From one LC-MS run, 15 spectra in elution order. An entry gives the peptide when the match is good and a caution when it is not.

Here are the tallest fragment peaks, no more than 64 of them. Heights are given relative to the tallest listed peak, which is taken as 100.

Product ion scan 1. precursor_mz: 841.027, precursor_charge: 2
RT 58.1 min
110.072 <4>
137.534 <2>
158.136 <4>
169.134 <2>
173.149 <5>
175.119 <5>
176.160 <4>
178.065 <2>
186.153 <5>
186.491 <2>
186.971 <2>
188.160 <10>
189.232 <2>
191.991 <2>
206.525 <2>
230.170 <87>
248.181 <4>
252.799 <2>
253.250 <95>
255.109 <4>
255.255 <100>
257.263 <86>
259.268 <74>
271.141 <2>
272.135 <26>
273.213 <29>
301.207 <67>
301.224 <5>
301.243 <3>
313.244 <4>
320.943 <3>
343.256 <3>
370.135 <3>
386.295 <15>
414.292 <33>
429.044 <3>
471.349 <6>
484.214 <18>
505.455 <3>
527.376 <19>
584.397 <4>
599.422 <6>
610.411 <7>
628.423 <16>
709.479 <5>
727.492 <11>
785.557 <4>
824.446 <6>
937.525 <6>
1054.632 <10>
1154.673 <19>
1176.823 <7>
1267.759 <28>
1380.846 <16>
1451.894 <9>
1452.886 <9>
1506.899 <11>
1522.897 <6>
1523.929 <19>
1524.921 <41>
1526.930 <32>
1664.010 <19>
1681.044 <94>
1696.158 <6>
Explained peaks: [(175.119, "y1"), (230.170, "intact tag"), (255.109, "y2-NH3"), (272.135, "y2"), (273.213, "a1"), (301.207, "b1"), (370.135, "y3-NH3"), (386.295, "a2"), (414.292, "b2"), (484.214, "y4"), (527.376, "b3"), (599.422, "b7²⁺"), (610.411, "b4-H2O"), (628.423, "b4"), (709.479, "b5-H2O"), (727.492, "b5"), (824.446, "y5-NH3"), (937.525, "y6-NH3"), (1154.673, "y8"), (1267.759, "y9"), (1380.846, "y10"), (1681.044, "p")]
Proposed peptides: {"(tmt)-AILTVLK(tmt)PDD(-h2o)R": 0.85, "something unlisted": 0.15}
Monoisotopic mass: 1680.0340 Da; Intensity explained: 46%; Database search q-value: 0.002; Observed mass: 1680.039 Da; Residues the ladder does not order: L6-K7, P8-D9

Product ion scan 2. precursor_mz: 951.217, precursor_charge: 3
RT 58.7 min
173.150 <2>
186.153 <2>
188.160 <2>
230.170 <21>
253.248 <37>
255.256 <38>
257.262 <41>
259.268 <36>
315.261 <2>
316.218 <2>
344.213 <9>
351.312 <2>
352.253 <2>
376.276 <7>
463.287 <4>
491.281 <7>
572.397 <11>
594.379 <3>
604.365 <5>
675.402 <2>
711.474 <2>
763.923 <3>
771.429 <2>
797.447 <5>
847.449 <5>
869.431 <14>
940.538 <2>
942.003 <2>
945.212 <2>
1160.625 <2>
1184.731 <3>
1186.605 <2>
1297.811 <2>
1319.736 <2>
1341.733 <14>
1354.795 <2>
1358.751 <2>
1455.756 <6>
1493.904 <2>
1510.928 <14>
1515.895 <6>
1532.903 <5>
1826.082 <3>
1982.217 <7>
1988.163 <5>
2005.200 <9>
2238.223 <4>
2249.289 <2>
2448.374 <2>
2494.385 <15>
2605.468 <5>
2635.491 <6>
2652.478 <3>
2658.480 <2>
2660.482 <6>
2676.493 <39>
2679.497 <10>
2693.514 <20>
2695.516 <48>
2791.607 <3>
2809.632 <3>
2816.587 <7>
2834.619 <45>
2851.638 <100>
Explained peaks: [(230.170, "intact tag"), (316.218, "a1"), (344.213, "b1"), (376.276, "y1"), (463.287, "a2"), (491.281, "b2"), (572.397, "y3"), (604.365, "b3"), (675.402, "b4"), (711.474, "y4-NH3"), (847.449, "b6"), (942.003, "b13²⁺"), (945.212, "p-H2O³⁺"), (1184.731, "y8"), (1297.811, "y9"), (1455.756, "b9"), (1493.904, "y11-NH3"), (1510.928, "y11"), (1988.163, "y13-NH3"), (2005.200, "y13"), (2851.638, "p")]
Proposed peptides: {"(tmt)-NFLAGDK(tmt)DNVISQIQRPVK(tmt) + a sodium ion in place of a proton (+21.982 Da) (site open)": 0.90}
Observed mass: 2850.629 Da

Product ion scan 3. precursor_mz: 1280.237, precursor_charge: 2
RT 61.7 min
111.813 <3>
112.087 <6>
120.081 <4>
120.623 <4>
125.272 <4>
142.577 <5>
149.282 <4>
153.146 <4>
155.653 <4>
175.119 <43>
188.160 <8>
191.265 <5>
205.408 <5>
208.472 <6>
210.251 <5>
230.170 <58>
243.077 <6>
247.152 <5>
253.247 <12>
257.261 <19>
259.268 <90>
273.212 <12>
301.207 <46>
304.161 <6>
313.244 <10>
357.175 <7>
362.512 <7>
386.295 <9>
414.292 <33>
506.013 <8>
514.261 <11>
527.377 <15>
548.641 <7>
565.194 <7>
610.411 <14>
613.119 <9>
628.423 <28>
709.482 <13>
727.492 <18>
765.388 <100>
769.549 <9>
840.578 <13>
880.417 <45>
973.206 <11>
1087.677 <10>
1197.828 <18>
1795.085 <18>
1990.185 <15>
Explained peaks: [(112.087, "immonium R-NH3"), (120.081, "immonium F"), (175.119, "y1"), (230.170, "intact tag"), (273.212, "a1"), (301.207, "b1"), (304.161, "y2"), (357.175, "int NLE"), (386.295, "a2"), (414.292, "b2"), (514.261, "y4-NH3"), (527.377, "b3"), (610.411, "b4-H2O"), (628.423, "b4"), (709.482, "b5-H2O"), (727.492, "b5"), (765.388, "y6"), (840.578, "b6"), (880.417, "y7"), (1197.828, "b7"), (1795.085, "b12")]
Proposed peptides: {"(tmt)-AILTVLK(tmt)PNDRDSFNLER": 0.90}
Monoisotopic mass: 2558.4586 Da; Intensity explained: 65%; Observed mass: 2558.459 Da; Residues the ladder does not order: P8-R11, S13-L16

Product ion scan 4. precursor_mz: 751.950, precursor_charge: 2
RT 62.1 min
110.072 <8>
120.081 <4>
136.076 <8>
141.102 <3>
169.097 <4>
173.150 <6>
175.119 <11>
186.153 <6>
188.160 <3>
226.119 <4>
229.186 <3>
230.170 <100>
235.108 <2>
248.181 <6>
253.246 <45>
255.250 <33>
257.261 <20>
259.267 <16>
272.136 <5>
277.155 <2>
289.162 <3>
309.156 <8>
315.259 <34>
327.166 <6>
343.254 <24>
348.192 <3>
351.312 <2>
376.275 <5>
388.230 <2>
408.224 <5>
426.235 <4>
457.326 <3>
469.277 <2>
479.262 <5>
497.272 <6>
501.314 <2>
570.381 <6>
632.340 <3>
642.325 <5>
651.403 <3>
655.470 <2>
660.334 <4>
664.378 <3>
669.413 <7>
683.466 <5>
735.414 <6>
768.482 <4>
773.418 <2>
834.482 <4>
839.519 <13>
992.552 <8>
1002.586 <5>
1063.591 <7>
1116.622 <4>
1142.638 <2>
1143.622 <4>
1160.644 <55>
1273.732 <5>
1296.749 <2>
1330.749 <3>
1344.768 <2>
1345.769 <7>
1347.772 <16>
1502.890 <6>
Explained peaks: [(136.076, "immonium Y"), (175.119, "y1"), (226.119, "int PAG"), (230.170, "intact tag"), (272.136, "y2-NH3"), (289.162, "y2"), (315.259, "a1"), (327.166, "int PAGT"), (343.254, "b1"), (348.192, "int AYL"), (388.230, "y3"), (426.235, "int PAGTV"), (497.272, "int PAGTVA"), (501.314, "y4"), (651.403, "b5-H2O"), (664.378, "y5"), (669.413, "b5"), (735.414, "y6"), (768.482, "b6"), (834.482, "y7"), (839.519, "b7"), (992.552, "y9"), (1002.586, "b8"), (1063.591, "y10"), (1142.638, "y11-H2O"), (1143.622, "y11-NH3"), (1160.644, "y11"), (1502.890, "p")]
Proposed peptides: {"(tmt)-LPAGTVAYLVNR": 0.75, "something unlisted": 0.25}
Observed mass: 1501.885 Da

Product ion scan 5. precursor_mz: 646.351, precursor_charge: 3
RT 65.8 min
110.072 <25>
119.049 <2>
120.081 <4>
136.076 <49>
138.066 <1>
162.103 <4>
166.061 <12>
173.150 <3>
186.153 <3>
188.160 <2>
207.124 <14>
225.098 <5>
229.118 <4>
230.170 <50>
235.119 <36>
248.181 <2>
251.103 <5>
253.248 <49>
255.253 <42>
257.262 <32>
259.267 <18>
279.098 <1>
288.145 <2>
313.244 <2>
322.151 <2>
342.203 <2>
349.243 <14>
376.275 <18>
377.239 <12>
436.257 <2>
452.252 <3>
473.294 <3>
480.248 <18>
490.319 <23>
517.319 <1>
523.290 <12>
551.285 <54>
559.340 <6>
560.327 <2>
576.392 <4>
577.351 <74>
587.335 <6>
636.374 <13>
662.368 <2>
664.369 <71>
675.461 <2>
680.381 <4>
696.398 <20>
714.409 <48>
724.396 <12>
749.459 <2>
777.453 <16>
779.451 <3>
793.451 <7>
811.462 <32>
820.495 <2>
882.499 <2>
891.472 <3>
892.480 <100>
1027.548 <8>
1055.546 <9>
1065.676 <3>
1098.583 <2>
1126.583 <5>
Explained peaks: [(110.072, "immonium H"), (120.081, "immonium F"), (136.076, "immonium Y"), (207.124, "int PH-CO"), (225.098, "int HS"), (229.118, "int ID"), (230.170, "intact tag"), (235.119, "int PH"), (251.103, "int DY-CO"), (279.098, "int DY"), (322.151, "int PHS"), (342.203, "int LID"), (349.243, "a1"), (376.275, "y1"), (377.239, "b1"), (452.252, "a2"), (473.294, "y2-NH3"), (480.248, "b2"), (490.319, "y2"), (523.290, "y7²⁺"), (551.285, "b3"), (559.340, "y3-H2O"), (560.327, "y3-NH3"), (577.351, "y3"), (636.374, "a4"), (664.369, "b4"), (696.398, "y4-H2O"), (714.409, "y4"), (749.459, "a5"), (777.453, "b5"), (793.451, "y5-H2O"), (811.462, "y5"), (882.499, "y6"), (892.480, "b6"), (1027.548, "y7-H2O"), (1055.546, "b7"), (1098.583, "a8"), (1126.583, "b8")]
Proposed peptides: {"[+229.1629]-FCALIDYAPHSNK[+229.1629]": 0.90}
Observed mass: 1936.031 Da

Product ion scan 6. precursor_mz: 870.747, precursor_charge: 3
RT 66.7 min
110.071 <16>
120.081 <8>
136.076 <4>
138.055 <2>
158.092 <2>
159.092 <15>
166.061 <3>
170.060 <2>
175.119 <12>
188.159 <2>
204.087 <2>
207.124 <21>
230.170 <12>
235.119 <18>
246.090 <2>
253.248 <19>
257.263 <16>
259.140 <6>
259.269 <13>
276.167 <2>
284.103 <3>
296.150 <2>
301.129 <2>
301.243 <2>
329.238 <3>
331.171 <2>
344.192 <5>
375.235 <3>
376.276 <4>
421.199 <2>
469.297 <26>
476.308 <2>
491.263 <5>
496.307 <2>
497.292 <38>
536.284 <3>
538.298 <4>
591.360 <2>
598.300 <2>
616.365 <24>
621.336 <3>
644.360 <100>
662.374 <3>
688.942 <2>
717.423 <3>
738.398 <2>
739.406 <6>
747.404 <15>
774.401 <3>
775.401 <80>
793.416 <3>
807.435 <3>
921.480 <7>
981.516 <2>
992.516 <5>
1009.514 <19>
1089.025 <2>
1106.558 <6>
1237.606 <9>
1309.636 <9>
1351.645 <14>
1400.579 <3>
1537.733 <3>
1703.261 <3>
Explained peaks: nothing assigned
Proposed peptides: no peptide assigned
Observed mass: 2609.219 Da

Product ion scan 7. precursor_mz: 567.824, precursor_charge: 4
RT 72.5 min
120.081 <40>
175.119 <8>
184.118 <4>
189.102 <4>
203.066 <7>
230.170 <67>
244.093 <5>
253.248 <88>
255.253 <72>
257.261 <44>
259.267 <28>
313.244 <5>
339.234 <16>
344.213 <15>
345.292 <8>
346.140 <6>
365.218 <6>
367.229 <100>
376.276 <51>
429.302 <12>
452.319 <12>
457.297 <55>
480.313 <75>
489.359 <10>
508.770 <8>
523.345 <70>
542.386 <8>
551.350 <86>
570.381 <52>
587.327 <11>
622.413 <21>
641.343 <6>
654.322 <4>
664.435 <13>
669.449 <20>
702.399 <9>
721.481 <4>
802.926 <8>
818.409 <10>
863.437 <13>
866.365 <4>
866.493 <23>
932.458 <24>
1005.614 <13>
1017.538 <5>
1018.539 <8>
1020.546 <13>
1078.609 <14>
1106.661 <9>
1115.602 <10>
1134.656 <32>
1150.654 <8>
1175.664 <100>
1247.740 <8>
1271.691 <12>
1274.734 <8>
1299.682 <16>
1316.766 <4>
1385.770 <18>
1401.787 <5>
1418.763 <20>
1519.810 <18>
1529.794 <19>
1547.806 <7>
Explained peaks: nothing assigned
Proposed peptides: no confident match
Observed mass: 2267.267 Da

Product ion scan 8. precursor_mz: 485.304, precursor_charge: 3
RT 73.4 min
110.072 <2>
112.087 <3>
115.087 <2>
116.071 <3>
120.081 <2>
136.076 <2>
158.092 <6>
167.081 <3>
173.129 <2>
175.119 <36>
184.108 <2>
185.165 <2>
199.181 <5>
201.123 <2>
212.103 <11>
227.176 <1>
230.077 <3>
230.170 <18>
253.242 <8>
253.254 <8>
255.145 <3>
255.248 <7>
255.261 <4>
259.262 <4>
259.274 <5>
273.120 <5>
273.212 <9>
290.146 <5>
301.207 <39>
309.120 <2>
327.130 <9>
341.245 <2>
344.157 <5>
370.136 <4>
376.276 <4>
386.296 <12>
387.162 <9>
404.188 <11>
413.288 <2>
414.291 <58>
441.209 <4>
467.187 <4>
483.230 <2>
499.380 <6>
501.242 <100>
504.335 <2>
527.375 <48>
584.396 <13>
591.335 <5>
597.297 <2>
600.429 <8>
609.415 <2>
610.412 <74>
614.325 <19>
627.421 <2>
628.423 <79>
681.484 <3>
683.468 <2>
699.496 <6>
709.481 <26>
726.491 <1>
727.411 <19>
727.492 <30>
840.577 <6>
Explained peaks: [(112.087, "immonium R-NH3"), (158.092, "y1-NH3"), (173.129, "int TV-CO"), (175.119, "y1"), (184.108, "int PN-CO"), (199.181, "int IL-CO"), (201.123, "int TV"), (212.103, "int PN"), (227.176, "int IL"), (230.077, "int ND"), (230.170, "intact tag"), (273.120, "y2-NH3"), (273.212, "a1"), (290.146, "y2"), (301.207, "b1"), (327.130, "int PND"), (386.296, "a2"), (387.162, "y3-NH3"), (404.188, "y3"), (414.291, "b2"), (483.230, "y4-H2O"), (499.380, "a3"), (501.242, "y4"), (527.375, "b3"), (597.297, "y5-NH3"), (600.429, "a4"), (610.412, "b4-H2O"), (614.325, "y5"), (628.423, "b4"), (699.496, "a5"), (709.481, "b5-H2O"), (727.411, "y6"), (727.492, "b5"), (840.577, "b6")]
Proposed peptides: {"(tmt)-AILTVLLPNDR": 0.75, "something unlisted": 0.25}
Observed mass: 1452.890 Da

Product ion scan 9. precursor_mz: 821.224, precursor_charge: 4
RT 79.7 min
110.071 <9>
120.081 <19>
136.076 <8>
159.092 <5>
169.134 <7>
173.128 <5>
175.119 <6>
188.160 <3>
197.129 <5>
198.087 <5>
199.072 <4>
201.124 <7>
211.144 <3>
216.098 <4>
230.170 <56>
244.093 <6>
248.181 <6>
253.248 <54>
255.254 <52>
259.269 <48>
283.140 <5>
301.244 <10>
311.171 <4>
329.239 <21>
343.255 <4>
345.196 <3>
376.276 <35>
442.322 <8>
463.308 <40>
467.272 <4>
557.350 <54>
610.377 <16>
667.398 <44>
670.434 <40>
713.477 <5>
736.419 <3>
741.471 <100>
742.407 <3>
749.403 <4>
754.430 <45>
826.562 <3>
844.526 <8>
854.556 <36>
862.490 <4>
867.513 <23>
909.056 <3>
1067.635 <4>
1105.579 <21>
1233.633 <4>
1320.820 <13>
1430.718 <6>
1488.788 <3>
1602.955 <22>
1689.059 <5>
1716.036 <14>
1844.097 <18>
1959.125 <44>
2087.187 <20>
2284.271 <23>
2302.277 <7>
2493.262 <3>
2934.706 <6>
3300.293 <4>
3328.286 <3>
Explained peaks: [(120.081, "immonium F"), (169.134, "int PV-CO"), (173.128, "int SI-CO"), (197.129, "int PV"), (198.087, "int QS-H2O"), (201.124, "int SI"), (211.144, "int IP"), (216.098, "int QS"), (230.170, "intact tag"), (244.093, "int QN(deam)"), (283.140, "int PGQ"), (301.244, "a1"), (311.171, "int PVN"), (329.239, "b1"), (376.276, "y1"), (442.322, "b2"), (463.308, "y2"), (467.272, "int PVNR"), (557.350, "b3"), (610.377, "y3"), (667.398, "y4"), (670.434, "b4"), (713.477, "a5"), (736.419, "y5-H2O"), (741.471, "b5"), (754.430, "y5"), (826.562, "a6"), (854.556, "b6"), (867.513, "y6"), (1067.635, "y8"), (1320.820, "b10"), (1602.955, "b13"), (1716.036, "b14"), (1844.097, "b15"), (1959.125, "b16"), (2087.187, "b17"), (2284.271, "b19-H2O"), (2302.277, "b19")]
Proposed peptides: {"(tmt)-VLDLAIPVNRPGQIQN(deam)QQSILSGFSK(tmt)": 0.80, "(tmt)-VLDLAIPVNRPGQIQNQ(deam)QSILSGFSK(tmt)": 0.10}
Localization is not certain.
Observed mass: 3280.867 Da

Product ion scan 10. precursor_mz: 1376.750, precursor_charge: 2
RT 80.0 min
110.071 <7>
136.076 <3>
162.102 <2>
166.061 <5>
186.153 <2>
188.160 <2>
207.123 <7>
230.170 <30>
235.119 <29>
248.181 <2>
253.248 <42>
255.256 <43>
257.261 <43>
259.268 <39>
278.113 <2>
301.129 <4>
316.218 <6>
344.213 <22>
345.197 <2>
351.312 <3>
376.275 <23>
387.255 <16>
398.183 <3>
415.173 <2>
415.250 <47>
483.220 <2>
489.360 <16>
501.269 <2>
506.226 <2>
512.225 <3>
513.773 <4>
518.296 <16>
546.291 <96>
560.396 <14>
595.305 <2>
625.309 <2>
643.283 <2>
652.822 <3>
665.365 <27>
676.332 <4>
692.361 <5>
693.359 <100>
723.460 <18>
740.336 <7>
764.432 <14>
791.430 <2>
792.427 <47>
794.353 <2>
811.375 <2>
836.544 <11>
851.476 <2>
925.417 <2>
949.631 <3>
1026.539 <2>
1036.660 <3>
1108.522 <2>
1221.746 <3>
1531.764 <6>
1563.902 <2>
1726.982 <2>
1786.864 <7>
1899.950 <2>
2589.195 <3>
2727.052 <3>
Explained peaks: [(110.071, "immonium H"), (136.076, "immonium Y"), (207.123, "int PH-CO"), (230.170, "intact tag"), (235.119, "int PH"), (301.129, "int HY"), (316.218, "a1"), (344.213, "b1"), (376.275, "y1"), (387.255, "a2"), (398.183, "int PHY"), (415.250, "b2"), (489.360, "y2"), (506.226, "int YN(deam)LN"), (518.296, "a3"), (546.291, "b3"), (560.396, "y3"), (665.365, "a4"), (676.332, "b4-NH3"), (693.359, "b4"), (723.460, "y4"), (740.336, "int PHYN(deam)LN"), (764.432, "a5"), (792.427, "b5"), (836.544, "y5"), (949.631, "y6"), (1026.539, "b7"), (1036.660, "y7"), (1221.746, "y9"), (1531.764, "b11"), (1563.902, "y12")]
Proposed peptides: {"(tmt)-NAMFVPHYN(deam)LNANSIIYALK(tmt)": 0.60, "(tmt)-NAMFVPHYNLN(deam)ANSIIYALK(tmt)": 0.35}
Localization is not certain.
Observed mass: 2751.485 Da

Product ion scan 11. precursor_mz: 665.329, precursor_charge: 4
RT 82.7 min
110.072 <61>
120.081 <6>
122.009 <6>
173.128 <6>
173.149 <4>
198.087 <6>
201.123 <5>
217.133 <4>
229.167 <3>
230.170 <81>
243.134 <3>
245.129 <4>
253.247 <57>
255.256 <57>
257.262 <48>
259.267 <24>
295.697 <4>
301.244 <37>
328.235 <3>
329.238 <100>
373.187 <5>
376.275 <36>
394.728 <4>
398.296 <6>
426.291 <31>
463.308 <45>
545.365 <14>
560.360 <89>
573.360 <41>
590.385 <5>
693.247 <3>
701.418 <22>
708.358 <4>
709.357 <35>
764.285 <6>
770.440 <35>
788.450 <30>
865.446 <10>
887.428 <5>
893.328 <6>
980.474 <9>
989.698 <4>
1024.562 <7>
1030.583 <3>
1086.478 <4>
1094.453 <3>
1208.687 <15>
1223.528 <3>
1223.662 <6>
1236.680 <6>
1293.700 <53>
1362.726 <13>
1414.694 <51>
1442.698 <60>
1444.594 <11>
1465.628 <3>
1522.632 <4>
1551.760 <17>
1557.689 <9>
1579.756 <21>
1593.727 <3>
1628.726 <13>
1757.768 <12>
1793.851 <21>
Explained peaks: nothing assigned
Proposed peptides: unidentified
Observed mass: 2657.287 Da

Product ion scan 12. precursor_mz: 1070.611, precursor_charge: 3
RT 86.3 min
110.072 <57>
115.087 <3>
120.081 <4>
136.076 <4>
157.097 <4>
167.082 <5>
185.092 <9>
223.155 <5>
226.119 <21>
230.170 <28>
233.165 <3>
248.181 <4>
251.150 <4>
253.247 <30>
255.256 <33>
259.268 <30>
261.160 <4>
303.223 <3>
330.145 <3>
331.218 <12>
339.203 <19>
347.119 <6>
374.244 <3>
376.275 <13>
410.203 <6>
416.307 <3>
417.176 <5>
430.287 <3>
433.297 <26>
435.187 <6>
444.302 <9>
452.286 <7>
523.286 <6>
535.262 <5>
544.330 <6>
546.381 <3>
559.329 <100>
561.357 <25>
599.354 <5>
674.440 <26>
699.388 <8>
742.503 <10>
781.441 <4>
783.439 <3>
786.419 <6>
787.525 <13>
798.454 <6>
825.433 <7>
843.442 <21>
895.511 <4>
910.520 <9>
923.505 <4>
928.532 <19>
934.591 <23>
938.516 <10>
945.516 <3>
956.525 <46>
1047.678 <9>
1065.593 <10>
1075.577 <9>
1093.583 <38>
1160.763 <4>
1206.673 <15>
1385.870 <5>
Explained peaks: [(110.072, "immonium H"), (120.081, "immonium F"), (136.076, "immonium Y"), (157.097, "int PS-CO"), (167.082, "int PS-H2O"), (185.092, "int PS"), (223.155, "int LH-CO"), (226.119, "int PQ"), (230.170, "intact tag"), (233.165, "int IF-CO"), (251.150, "int LH"), (261.160, "int IF"), (303.223, "a1"), (331.218, "b1"), (339.203, "int PQL"), (374.244, "int LIF"), (376.275, "y1"), (410.203, "int PSPQ"), (416.307, "a2"), (433.297, "y2"), (435.187, "int PSYS"), (444.302, "b2"), (452.286, "int PQLI"), (523.286, "int PSPQL"), (535.262, "int P(ox)NGLH"), (544.330, "y3-NH3"), (559.329, "b3"), (561.357, "y3"), (599.354, "int PQLIF"), (674.440, "y4"), (786.419, "b5"), (787.525, "y5"), (825.433, "b6-H2O"), (843.442, "b6"), (928.532, "a7"), (934.591, "y6"), (938.516, "b7-H2O"), (956.525, "b7"), (1047.678, "y7"), (1065.593, "a8"), (1075.577, "b8-H2O"), (1093.583, "b8"), (1160.763, "y8"), (1206.673, "b9"), (1385.870, "y10")]
Proposed peptides: {"(tmt)-TIDP(ox)NGLHLPSYSPSPQLIFIIQGK(tmt)": 0.75, "something unlisted": 0.25}
Observed mass: 3208.811 Da

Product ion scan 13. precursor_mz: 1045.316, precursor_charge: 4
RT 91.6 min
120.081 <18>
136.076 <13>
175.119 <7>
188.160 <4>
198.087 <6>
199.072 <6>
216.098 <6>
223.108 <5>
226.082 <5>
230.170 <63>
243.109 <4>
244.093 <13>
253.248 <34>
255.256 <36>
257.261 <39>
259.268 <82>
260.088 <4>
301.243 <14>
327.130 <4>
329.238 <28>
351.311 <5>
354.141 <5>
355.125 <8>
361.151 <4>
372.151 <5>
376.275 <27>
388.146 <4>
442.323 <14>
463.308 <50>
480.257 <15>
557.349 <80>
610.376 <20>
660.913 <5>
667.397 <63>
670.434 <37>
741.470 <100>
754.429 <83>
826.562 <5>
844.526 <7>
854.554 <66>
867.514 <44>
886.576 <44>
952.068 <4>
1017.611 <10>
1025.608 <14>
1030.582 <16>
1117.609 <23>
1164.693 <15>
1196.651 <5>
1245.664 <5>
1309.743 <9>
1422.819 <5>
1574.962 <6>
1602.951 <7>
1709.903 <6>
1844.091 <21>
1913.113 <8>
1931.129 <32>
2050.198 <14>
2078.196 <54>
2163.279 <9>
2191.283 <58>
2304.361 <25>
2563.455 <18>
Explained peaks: [(120.081, "immonium F"), (136.076, "immonium Y"), (198.087, "int QS-H2O"), (216.098, "int QS"), (230.170, "intact tag"), (243.109, "int QN"), (244.093, "int N(deam)Q"), (260.088, "int SGN(deam)"), (301.243, "a1"), (329.238, "b1"), (376.275, "y1"), (388.146, "int SGN(deam)Q"), (442.323, "b2"), (463.308, "y2"), (557.349, "b3"), (610.376, "y3"), (660.913, "b10²⁺"), (667.397, "y4"), (670.434, "b4"), (741.470, "b5"), (754.429, "y5"), (826.562, "a6"), (854.554, "b6"), (867.514, "y6"), (1030.582, "y7"), (1117.609, "y8"), (1245.664, "y9"), (1574.962, "a13"), (1602.951, "b13"), (1844.091, "b15"), (1913.113, "b16-H2O"), (1931.129, "b16"), (2050.198, "a17"), (2078.196, "b17"), (2163.279, "a18"), (2191.283, "b18"), (2304.361, "b19"), (2563.455, "b22")]
Proposed peptides: {"(tmt)-VLDLAIPVNRPGQLQSFLLSGN(deam)QNQQSYLSGFSK(tmt)": 0.20, "(tmt)-VLDLAIPVNRPGQLQSFLLSGNQN(deam)QQSYLSGFSK(tmt)": 0.10, "something unlisted": 0.70}
Localization is not certain.
Observed mass: 4177.235 Da

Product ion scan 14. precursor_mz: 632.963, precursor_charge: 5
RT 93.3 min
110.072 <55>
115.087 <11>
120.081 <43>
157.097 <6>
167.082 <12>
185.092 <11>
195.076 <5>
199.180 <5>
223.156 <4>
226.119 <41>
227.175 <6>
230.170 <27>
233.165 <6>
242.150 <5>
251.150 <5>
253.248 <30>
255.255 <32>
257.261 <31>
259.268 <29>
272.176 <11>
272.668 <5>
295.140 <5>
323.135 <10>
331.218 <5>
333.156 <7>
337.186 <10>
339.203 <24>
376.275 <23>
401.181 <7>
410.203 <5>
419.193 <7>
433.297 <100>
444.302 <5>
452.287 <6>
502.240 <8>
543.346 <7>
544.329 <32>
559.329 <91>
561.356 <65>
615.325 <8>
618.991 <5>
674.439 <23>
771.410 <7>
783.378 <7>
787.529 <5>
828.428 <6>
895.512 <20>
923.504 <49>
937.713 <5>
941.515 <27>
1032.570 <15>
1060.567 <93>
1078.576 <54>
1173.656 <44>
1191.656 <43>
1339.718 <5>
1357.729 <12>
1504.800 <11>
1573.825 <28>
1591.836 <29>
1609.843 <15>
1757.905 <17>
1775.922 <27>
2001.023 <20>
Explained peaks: [(110.072, "immonium H"), (120.081, "immonium F"), (157.097, "int PS-CO"), (167.082, "int PN(-nh3)-CO"), (185.092, "int PS"), (195.076, "int PN(-nh3)"), (199.180, "int LI-CO"), (223.156, "int LH-CO"), (226.119, "int PQ"), (227.175, "int LI"), (230.170, "intact tag"), (242.150, "int QL"), (251.150, "int LH"), (272.668, "y3-NH3²⁺"), (331.218, "b1"), (339.203, "int PQL"), (376.275, "y1"), (410.203, "int PSPQ"), (419.193, "int PSFS"), (433.297, "y2"), (444.302, "b2"), (452.287, "int PQLI"), (502.240, "int PN(-nh3)GLH"), (543.346, "y3-H2O"), (544.329, "y3-NH3"), (559.329, "b3"), (561.356, "y3"), (615.325, "int PN(-nh3)GLHL"), (674.439, "y4"), (787.529, "y5"), (895.512, "a7"), (923.504, "b7"), (1032.570, "a8"), (1060.567, "b8"), (1173.656, "b9"), (1339.718, "b11-H2O"), (1357.729, "b11"), (1504.800, "b12"), (1573.825, "b13-H2O"), (1591.836, "b13"), (1757.905, "b15-H2O"), (1775.922, "b15"), (2001.023, "b17")]
Proposed peptides: {"(tmt)-TIDPN(-nh3)GLHLPSFSPSPQLIFIIQGK(tmt)": 0.70, "something unlisted": 0.30}
Observed mass: 3159.779 Da

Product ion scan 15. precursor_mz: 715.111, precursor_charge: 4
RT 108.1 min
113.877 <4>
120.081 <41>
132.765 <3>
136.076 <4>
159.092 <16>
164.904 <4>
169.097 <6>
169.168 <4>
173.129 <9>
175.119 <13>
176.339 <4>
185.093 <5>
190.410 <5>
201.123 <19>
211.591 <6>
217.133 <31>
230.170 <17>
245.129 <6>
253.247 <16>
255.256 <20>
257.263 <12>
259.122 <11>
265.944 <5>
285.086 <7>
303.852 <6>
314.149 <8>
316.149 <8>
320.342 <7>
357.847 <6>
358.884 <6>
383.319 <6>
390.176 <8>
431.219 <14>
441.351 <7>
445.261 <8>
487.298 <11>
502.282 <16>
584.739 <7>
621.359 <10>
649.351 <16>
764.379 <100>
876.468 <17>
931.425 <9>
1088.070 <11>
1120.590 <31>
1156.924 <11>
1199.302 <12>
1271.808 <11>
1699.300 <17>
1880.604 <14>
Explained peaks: [(120.081, "immonium F"), (159.092, "immonium W"), (173.129, "int SL-CO"), (175.119, "y1"), (201.123, "int SL"), (217.133, "int PF-CO"), (230.170, "intact tag"), (245.129, "int PF"), (316.149, "int SLD"), (390.176, "int FQN"), (445.261, "b2"), (487.298, "y4"), (502.282, "b3"), (621.359, "a4"), (649.351, "b4"), (764.379, "b5"), (876.468, "y7"), (1120.590, "y9")]
Proposed peptides: {"(tmt)-TNGFDPFSLDLWDPFQNFQLAR": 0.40, "something unlisted": 0.60}
Observed mass: 2856.415 Da

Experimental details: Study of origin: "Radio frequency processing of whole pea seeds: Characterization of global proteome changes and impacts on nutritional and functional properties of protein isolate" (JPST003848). The sample derives from Lathyrus oleraceus subsp. oleraceus. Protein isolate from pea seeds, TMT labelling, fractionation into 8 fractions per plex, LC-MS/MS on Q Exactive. Recorded for this sample: material: seed protein isolate. Protease for the digest: trypsin. MS instrument: Q Exactive.